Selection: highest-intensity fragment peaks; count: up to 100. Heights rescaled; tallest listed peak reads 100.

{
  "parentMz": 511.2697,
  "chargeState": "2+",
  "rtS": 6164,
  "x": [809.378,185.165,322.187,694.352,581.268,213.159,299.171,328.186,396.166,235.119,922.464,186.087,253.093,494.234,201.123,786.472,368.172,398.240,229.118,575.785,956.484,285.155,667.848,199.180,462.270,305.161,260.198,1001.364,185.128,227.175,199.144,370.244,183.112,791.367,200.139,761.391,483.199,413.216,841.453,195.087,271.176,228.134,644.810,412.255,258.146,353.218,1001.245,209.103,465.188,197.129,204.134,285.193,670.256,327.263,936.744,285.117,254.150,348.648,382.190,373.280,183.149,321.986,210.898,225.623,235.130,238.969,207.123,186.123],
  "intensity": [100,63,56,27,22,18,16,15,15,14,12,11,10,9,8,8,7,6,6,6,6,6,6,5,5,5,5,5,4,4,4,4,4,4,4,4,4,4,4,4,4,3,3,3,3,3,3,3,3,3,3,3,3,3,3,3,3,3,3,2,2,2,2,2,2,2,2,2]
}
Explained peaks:
322.187 y2 +FR
494.234 y4 +GD
581.268 y5 +S
694.352 y6 +L
809.378 y7 +D
922.464 y8 +I
213.159 b2 +VI
328.186 b3 +D
305.161 y2-17
791.367 y7-18
185.165 a2
183.112 LS-18 internal
201.123 LS internal
229.118 ID internal
258.146 LSG internal
Top candidate: VIDLSGDFR (secure, 99%)
Theoretical neutral mass: 1020.5240 Da
Precursor error: +0.8 ppm
Matched intensity: 59%
Backbone bonds with an ion: 6 of 8
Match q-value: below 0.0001
Source protein: N-acetyl-gamma-glutamyl-phosphate reductase (argC, Q8KDE3)
Protein's organism: Chlorobaculum tepidum
Residues whose order the peaks leave open: G6-D7, F8-R9

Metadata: The material is from Chlorobaculum tepidum TLS. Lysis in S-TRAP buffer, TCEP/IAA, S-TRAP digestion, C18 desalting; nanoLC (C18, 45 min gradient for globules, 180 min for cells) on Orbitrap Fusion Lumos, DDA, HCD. Sample conditions: material: whole cell lysate; time: 40 hours post incubation. The proteins underwent trypsin digestion. These are HCD spectra.